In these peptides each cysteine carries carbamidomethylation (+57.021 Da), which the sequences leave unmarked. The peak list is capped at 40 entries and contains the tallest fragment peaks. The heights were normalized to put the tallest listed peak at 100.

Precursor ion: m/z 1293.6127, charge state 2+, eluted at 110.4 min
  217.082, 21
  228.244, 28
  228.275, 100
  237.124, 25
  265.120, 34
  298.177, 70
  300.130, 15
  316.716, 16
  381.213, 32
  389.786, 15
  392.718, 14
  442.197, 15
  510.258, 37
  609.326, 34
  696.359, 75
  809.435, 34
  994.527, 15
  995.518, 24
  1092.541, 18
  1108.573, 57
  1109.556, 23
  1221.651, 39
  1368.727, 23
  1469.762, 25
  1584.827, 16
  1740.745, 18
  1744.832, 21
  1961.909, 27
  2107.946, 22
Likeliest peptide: LTTYFDTCDTFINNALSVESFK (99%)
Elemental formula: C116H172N26O39S
Monoisotopic mass: 2585.1996 Da
Mass error: +4.4 ppm
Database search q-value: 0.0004
Measured neutral mass: 2585.211 Da
Stretches of unproven order: L1-Y4, F5-T7, C8-D9, N14-A15, S20-K22
Fragment ions: DT internal 217.082 | TY-CO internal 237.124 | TY internal 265.120 | b3-H2O 298.177 | NNA internal 300.130 | y3 381.213 | y4 510.258 | y5 609.326 | y6 696.359 | y7 809.435 | y9 994.527 | y10 1108.573 | y11 1221.651 | y12 1368.727 | y13 1469.762 | y15 1744.832 | y18 2107.946

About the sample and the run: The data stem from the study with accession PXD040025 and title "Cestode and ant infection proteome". Sample origin: Temnothorax nylanderi. Peptides were produced with trypsin as the protease. Instrument: Q Exactive HF (fragmentation by HCD).